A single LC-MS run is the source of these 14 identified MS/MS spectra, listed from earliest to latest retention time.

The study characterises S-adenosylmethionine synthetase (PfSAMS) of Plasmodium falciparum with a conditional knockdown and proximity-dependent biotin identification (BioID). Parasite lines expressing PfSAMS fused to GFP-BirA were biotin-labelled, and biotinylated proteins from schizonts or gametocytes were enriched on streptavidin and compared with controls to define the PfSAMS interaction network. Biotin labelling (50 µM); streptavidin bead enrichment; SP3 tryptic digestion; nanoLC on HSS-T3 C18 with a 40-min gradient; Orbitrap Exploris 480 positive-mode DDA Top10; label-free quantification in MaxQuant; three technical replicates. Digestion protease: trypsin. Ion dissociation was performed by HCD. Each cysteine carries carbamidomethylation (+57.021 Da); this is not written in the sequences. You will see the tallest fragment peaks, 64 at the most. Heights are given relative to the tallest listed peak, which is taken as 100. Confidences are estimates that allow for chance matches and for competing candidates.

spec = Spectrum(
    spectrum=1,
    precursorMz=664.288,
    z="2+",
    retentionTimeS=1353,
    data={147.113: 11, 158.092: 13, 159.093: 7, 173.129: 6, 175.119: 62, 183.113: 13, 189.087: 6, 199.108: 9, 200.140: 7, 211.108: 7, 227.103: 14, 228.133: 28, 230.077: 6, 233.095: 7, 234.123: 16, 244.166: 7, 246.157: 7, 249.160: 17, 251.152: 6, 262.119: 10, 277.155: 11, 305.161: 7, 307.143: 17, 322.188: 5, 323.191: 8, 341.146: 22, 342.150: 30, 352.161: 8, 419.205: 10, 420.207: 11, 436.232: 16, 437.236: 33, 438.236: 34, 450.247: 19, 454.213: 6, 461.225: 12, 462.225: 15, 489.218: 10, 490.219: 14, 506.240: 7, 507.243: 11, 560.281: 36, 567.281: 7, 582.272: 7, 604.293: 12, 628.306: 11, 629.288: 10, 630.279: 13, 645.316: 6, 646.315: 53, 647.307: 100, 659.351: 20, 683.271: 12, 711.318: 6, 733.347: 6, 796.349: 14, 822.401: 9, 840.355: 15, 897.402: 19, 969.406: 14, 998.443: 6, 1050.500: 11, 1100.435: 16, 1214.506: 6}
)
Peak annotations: {"y1 +K": 147.113, "y2 +C": 307.143, "y3 +F": 454.213, "y4 +Q": 582.272, "y5 +E": 711.318, "y6 +E": 840.355, "y7 +E": 969.406, "y8 +M": 1100.435, "y9 +N": 1214.506, "b2 +LN": 228.133, "b2-NH3": 211.108, "b3-NH3": 342.150, "a2": 200.140}
Possible sequences:
* LNMEEEQFCK (99%)
Measured neutral mass: 1326.561 Da | Order not shown by the fragments: none

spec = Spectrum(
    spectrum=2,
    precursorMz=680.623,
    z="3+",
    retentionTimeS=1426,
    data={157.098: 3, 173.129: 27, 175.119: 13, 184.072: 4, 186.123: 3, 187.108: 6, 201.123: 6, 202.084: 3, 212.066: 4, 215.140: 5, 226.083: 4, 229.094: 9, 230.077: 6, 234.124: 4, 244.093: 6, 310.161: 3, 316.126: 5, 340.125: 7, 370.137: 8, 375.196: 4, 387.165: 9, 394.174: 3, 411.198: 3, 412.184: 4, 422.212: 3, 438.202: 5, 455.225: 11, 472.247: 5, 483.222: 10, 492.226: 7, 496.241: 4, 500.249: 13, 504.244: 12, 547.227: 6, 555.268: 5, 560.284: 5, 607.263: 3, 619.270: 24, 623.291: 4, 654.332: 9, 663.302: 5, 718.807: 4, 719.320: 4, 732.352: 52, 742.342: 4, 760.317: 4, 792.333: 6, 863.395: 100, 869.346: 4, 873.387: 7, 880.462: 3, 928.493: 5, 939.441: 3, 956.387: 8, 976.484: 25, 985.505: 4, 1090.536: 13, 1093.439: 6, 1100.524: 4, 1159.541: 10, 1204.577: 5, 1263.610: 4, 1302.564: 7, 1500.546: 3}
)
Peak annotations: {"y1 +R": 175.119, "y4 +GME": 492.226, "y7 +DFD": 869.346, "y8 +S": 956.387, "y9 +H": 1093.439, "y9 2+": 547.227, "y12 2+ +TIE": 718.807, "y13 2+ +M(+15.99)": 792.333, "b2 +EN": 244.093, "b2-H2O": 226.083, "b3-H2O": 340.125}
Possible sequences:
* ENNVM(+15.99)TIEHSDFDGMER (90%)
Measured neutral mass: 2038.847 Da | Order not shown by the fragments: E1-N2, N3-V4, T6-E8, D11-D13, G14-E16

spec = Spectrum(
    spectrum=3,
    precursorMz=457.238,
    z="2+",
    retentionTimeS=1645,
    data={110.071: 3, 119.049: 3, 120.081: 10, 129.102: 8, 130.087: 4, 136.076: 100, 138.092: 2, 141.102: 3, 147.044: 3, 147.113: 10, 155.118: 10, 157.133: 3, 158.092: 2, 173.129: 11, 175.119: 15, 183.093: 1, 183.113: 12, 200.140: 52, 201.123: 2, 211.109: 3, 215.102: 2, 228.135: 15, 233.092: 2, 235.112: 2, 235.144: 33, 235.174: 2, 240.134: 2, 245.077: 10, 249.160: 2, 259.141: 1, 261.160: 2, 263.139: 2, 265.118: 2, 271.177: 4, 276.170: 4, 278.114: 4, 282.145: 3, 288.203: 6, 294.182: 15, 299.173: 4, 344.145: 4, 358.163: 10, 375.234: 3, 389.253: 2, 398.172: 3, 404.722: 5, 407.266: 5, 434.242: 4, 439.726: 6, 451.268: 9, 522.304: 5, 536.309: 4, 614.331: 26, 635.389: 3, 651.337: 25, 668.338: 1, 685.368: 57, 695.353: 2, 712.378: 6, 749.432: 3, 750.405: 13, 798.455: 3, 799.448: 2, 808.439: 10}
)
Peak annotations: {"y1 +K": 147.113, "y2 +F": 294.182, "y3 +L": 407.266, "y4 +E": 536.309, "y5 +D": 651.337, "y6 +V": 750.405, "b2 +YV": 263.139, "y1-H2O": 129.102, "y1-NH3": 130.087, "y2-H2O": 276.170, "y3-H2O": 389.253, "a2": 235.144, "VDE internal": 344.145, "DEL internal": 358.163, "F immonium": 120.081, "Y immonium": 136.076}
Possible sequences:
* YVDELFK (99%)
Measured neutral mass: 912.461 Da | Order not shown by the fragments: none

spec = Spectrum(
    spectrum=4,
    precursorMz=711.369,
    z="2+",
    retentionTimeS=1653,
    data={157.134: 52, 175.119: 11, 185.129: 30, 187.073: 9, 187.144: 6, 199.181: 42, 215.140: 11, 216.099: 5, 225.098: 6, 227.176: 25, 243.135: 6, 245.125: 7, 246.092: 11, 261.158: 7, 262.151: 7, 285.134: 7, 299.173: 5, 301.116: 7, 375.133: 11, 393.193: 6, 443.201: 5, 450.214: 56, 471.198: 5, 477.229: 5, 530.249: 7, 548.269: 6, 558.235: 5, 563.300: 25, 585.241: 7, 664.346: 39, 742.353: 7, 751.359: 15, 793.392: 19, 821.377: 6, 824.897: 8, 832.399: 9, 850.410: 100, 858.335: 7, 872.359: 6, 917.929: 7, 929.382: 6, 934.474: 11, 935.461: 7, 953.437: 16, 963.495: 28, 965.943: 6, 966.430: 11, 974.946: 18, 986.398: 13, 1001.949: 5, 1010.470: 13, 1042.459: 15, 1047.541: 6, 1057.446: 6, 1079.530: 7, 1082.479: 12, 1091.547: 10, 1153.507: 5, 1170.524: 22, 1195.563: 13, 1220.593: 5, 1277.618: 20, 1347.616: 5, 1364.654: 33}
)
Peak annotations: {"y2 +NK": 261.158, "y4 +TD": 477.229, "y5 +A": 548.269, "y9": 953.437, "y10 +E": 1082.479, "y11 +L": 1195.563, "b2 +LI": 227.176, "a2": 199.181}
Possible sequences:
* LILEGNSFATDNK (90%)
Measured neutral mass: 1420.723 Da | Order not shown by the fragments: G5-F8, T10-D11, N12-K13

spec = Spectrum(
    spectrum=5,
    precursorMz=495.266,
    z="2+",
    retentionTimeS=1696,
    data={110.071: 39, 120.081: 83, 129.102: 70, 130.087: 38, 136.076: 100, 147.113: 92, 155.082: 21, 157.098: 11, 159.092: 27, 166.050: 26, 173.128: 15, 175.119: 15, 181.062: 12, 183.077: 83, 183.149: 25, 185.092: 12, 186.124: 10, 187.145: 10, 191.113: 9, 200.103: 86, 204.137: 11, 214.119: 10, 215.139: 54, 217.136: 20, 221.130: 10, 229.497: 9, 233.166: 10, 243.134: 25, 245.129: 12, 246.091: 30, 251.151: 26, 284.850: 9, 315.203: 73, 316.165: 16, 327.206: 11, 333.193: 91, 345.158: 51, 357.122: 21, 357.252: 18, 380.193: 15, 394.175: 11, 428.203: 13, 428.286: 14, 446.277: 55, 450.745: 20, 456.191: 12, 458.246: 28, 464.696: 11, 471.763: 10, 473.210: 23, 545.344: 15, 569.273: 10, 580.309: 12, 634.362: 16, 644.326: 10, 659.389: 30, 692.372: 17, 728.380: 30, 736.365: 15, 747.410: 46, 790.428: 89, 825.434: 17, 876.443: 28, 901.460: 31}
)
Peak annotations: {"y1 +K": 147.113, "y2 +W": 333.193, "y3 +L": 446.277, "y4 +V": 545.344, "y5 +N": 659.389, "y6 +M": 790.428, "b2 +AQ": 200.103, "y1-H2O": 129.102, "y1-NH3": 130.087, "y2-NH3": 316.165, "y7-NH3": 901.460, "b2-NH3": 183.077, "NVL internal": 327.206, "MNV internal": 345.158, "MNVL internal": 458.246, "W immonium": 159.092}
Possible sequences:
* AQMNVLWK (99%)
Measured neutral mass: 988.517 Da | Order not shown by the fragments: A1-Q2

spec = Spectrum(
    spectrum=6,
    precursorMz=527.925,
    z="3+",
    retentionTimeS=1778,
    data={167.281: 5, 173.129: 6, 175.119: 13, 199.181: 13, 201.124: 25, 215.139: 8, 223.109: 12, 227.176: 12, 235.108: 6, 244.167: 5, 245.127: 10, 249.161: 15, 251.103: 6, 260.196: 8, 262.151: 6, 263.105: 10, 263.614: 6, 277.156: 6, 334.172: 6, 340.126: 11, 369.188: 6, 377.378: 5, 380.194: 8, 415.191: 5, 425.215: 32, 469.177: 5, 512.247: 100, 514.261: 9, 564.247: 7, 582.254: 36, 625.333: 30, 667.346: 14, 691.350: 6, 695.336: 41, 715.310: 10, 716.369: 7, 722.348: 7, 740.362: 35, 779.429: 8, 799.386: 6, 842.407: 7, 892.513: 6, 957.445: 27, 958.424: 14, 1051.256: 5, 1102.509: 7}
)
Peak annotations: {"y1 +R": 175.119, "y2 +S": 262.151, "y3 +Y": 425.215, "y4 +S": 512.247, "y5 +I": 625.333, "y6 +D": 740.362, "b3 +LEH": 380.194, "b5 +SD": 582.254, "b6 +I": 695.336, "b7 +F": 842.407, "y2-NH3": 245.127, "y6-H2O": 722.348, "b5-H2O": 564.247, "a2": 215.139, "a6": 667.346, "IS-CO internal": 173.129, "IS internal": 201.124, "SY-CO internal": 223.109, "FD-CO internal": 235.108, "SY internal": 251.103, "FD internal": 263.105, "HSD internal": 340.126}
Possible sequences:
* LEHSDIFDISYSR (99%)
Measured neutral mass: 1580.753 Da | Order not shown by the fragments: L1-H3, S4-D5

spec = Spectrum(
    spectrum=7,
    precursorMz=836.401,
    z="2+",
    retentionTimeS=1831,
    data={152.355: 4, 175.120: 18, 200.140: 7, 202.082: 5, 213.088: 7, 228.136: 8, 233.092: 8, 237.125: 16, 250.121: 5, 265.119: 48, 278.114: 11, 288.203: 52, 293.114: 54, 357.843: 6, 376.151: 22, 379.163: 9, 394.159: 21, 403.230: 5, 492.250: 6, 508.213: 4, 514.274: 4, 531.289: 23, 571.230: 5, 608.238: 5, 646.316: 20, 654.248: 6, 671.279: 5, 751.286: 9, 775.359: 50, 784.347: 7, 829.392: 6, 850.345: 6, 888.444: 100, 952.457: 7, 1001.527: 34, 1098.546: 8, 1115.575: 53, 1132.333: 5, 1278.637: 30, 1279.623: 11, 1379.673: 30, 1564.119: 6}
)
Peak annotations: {"y1 +R": 175.120, "y2 +I": 288.203, "y3 +D": 403.230, "y4 +Q": 531.289, "y5 +D": 646.316, "y6 +E": 775.359, "y7 +L": 888.444, "y8 +I": 1001.527, "y9 +N": 1115.575, "y10 +Y": 1278.637, "y11 +T": 1379.673, "b2 +YE": 293.114, "b3 +T": 394.159, "b6 +YNI": 784.347, "y9-NH3": 1098.546, "b3-H2O": 376.151, "b5-NH3": 654.248, "a2": 265.119, "NI-CO internal": 200.140, "NI internal": 228.136, "YN-CO internal": 250.121, "YN internal": 278.114, "TYN internal": 379.163, "TYNI internal": 492.250}
Possible sequences:
* YETYNILEDQDIR (99%)
Measured neutral mass: 1670.787 Da | Order not shown by the fragments: Y1-E2

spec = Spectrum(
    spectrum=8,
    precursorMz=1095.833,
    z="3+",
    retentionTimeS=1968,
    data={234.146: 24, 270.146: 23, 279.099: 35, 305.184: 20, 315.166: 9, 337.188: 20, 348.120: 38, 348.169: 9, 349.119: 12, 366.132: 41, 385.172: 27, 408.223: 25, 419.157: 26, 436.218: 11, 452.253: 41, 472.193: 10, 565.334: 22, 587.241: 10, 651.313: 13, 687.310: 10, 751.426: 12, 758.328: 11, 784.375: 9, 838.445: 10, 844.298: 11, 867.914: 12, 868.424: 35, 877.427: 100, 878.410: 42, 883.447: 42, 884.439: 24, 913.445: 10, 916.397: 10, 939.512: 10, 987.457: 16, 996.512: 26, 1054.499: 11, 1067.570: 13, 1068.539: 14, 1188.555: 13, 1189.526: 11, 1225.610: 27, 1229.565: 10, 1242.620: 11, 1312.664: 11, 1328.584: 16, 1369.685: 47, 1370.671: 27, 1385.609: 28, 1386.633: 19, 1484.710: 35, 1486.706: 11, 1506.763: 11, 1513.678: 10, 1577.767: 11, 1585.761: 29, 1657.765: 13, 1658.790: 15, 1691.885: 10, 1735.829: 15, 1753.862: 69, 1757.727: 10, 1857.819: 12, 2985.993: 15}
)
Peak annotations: {"y2 +SK": 234.146, "y3 +A": 305.184, "y4 +F": 452.253, "y5 +I": 565.334, "y6 +W": 751.426, "y7 +S": 838.445, "y11": 1328.584, "y12 +G": 1385.609, "y13 +Q": 1513.678, "y15 +ED": 1757.727, "b8": 987.457, "b10 +SN": 1188.555, "b11 2+ +L": 651.313, "b14 +QVE": 1657.765, "b15-NH3 2+": 878.410, "ISN internal": 315.166}
Possible sequences:
* LKDENNCISNLQVEDQGNCDTSWIFASK (99%)
Measured neutral mass: 3284.477 Da | Order not shown by the fragments: L1-I8, S9-N10, Q12-V13, N18-T21, S27-K28

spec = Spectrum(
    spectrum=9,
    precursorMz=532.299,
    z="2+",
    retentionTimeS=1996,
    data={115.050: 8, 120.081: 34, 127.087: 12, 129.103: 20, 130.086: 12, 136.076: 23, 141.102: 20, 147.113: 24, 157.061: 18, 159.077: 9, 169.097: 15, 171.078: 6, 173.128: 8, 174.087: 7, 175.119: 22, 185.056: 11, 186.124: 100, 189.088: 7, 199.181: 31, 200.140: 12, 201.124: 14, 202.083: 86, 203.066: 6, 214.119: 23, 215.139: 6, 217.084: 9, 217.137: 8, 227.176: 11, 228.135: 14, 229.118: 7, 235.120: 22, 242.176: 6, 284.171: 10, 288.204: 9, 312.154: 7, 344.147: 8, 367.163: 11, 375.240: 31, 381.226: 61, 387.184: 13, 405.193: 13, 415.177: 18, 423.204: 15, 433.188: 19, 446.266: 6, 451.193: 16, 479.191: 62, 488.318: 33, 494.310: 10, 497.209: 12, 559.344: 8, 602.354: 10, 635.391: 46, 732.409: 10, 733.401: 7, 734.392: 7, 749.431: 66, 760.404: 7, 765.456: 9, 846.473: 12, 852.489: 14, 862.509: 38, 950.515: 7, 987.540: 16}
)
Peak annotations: {"y1 +R": 175.119, "y2 +I": 288.204, "y3 +S": 375.240, "y4 +L": 488.318, "y5 +F": 635.391, "y6 +N": 749.431, "y7 +L": 862.509, "b2 +SN": 202.083, "y6-NH3": 732.409, "b2-NH3": 185.056, "a2": 174.087, "F immonium": 120.081}
Possible sequences:
* SNLNFLSIR (99%)
Measured neutral mass: 1062.583 Da | Order not shown by the fragments: S1-N2

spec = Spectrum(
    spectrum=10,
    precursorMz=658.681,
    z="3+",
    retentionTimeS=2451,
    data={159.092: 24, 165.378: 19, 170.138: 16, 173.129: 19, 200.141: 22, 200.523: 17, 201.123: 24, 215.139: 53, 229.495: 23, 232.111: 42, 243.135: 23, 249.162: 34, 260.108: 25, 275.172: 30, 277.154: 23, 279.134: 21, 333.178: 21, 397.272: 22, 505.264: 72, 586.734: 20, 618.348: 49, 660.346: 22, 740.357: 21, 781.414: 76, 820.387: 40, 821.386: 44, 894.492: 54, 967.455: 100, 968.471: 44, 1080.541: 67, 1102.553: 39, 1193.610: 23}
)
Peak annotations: {"y2 +QK": 275.172, "y4 +TE": 505.264, "y5 +I": 618.348, "y6 +Y": 781.414, "y7 +L": 894.492, "b8": 820.387, "b9 +F": 967.455, "b10 +L": 1080.541, "IT internal": 215.139, "IY-CO internal": 249.162, "IY internal": 277.154}
Possible sequences:
* KGDIYGADFLLYITEQK (90%)
Measured neutral mass: 1973.021 Da | Order not shown by the fragments: K1-D8, T14-E15, Q16-K17

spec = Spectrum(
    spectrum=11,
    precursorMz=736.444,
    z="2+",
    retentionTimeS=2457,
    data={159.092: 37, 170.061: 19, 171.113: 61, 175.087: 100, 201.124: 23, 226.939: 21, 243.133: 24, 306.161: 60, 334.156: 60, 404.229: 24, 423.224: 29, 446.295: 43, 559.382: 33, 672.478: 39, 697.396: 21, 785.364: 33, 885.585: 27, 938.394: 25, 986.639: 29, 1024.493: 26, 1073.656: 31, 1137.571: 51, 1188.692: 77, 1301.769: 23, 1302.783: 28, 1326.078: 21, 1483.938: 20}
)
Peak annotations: {"y4": 446.295, "y5 +I": 559.382, "y6 +I": 672.478, "y8 +NV": 885.585, "y9 +T": 986.639, "y10 +S": 1073.656, "y11 +D": 1188.692, "y12 +I": 1301.769, "b2 +GI": 171.113, "y12 isotope": 1302.783}
Possible sequences:
* GIIDSTNVIISVIK (99%)
Measured neutral mass: 1470.873 Da | Order not shown by the fragments: G1-I2, N7-V8, S11-K14

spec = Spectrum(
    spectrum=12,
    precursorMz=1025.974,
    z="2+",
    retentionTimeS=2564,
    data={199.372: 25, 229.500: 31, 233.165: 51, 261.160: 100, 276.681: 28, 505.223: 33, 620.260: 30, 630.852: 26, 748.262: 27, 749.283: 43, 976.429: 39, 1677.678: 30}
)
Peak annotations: {"y4": 505.223, "y5 +D": 620.260, "y6 +E": 749.283, "y8 +NI": 976.429, "y13": 1677.678, "b2 +IF": 261.160, "a2": 233.165}
Possible sequences:
* IFIFDEFYNIEDDNEK (90%)
Measured neutral mass: 2049.933 Da | Order not shown by the fragments: I1-F2, F4-Y8, N9-I10, D13-K16

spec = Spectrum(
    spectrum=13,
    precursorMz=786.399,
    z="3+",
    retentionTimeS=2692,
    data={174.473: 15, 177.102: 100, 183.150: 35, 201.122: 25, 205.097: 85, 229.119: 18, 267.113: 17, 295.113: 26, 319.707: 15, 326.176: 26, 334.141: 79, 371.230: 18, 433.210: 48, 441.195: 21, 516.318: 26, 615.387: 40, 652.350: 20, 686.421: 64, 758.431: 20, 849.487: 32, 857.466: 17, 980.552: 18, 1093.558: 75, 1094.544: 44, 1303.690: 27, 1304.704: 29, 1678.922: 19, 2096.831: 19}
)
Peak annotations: {"y4": 516.318, "y5 +V": 615.387, "y6 +A": 686.421, "y7 +Y": 849.487, "y9 +DE": 1093.558, "y11 +PI": 1303.690, "y11 2+": 652.350, "b2 +GF": 205.097, "b3 +E": 334.141, "b4 +V": 433.210, "y3-NH3": 371.230, "a2": 177.102, "EV-CO internal": 201.122, "EV internal": 229.119, "YM internal": 295.113, "y11 isotope": 1304.704}
Possible sequences:
* GFEVIYMVDPIDEYAVQQLK (90%)
Measured neutral mass: 2356.175 Da | Order not shown by the fragments: G1-F2, I5-D9, P10-I11, D12-E13, Q17-K20

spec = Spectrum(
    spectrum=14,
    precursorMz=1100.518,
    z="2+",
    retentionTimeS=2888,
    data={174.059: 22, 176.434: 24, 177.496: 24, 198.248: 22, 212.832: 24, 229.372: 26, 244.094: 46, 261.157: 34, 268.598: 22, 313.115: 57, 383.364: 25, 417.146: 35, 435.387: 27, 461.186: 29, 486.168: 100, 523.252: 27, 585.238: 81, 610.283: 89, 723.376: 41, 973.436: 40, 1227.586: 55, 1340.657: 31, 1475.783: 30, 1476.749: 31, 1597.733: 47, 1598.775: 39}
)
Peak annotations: {"y2 +NK": 261.157, "y4 +DF": 523.252, "y5 +S": 610.283, "y6 +I": 723.376, "y10": 1227.586, "y11 +L": 1340.657, "b1 +(+42.01)-M": 174.059, "b3 +NE": 417.146, "b8": 973.436, "b4-H2O": 486.168, "b5-H2O": 585.238, "NE internal": 244.094}
Possible sequences:
* (+42.01)-MNESVEQLFDELISDFNK (90%)
Measured neutral mass: 2199.021 Da | Order not shown by the fragments: N2-E3, S4-Q7, F9-L12, D15-F16, N17-K18